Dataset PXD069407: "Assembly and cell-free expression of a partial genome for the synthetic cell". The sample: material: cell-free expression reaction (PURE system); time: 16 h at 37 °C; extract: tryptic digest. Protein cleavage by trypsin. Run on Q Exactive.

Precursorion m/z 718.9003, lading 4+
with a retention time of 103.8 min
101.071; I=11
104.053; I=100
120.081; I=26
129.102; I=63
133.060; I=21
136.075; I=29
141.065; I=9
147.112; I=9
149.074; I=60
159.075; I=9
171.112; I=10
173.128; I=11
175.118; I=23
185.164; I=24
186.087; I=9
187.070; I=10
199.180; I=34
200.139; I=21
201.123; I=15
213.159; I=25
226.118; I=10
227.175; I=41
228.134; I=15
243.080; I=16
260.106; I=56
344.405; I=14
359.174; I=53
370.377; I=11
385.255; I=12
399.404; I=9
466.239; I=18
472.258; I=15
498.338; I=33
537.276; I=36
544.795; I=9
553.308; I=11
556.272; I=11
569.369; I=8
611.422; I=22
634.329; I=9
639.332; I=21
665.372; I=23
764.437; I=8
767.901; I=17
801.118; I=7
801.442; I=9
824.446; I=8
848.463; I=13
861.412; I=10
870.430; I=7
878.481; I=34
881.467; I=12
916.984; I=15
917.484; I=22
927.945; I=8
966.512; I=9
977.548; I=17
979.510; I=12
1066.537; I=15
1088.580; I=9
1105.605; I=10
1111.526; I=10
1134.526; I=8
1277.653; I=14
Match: MQVILLDKVANLGSLGDQVNVKAGYAR
Certainty: almost certain, 99%
Modified residues: none; Calculated monoisotopic mass: 2871.5640 Da; Explained intensity: 65%; Backbone bonds with an ion: 17 of 26; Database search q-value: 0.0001; Observed mass: 2871.572 Da; Stretches of unproven order: M1-Q2, L5-K8, G13-L15, G16-D17, G24-A26
Fragment ions:
imm Q	101.071
imm M	104.053
imm Y	136.075
internal VA	171.112
internal SL-CO	173.128
y1+	175.118
internal VI-CO	185.164
internal AN	186.087
internal IL-CO	199.180
internal KA	200.139
internal SL	201.123
internal VI	213.159
internal IL	227.175
internal QV	228.134
b2-NH3+	243.080
b2+	260.106
b3+	359.174
y4+	466.239
b4+	472.258
y5+	537.276
y10-NH3++	544.795
y10++	553.308
y12++	639.332
y6+	665.372
y7+	764.437
y15++	767.901
y23+++	801.118
y16++	824.446
y8+	878.481
y17++	881.467
y18++	916.984
y18++ isotope	917.484
y19++	966.512
y9+	977.548
y10-NH3+	1088.580
y10+	1105.605
y12+	1277.653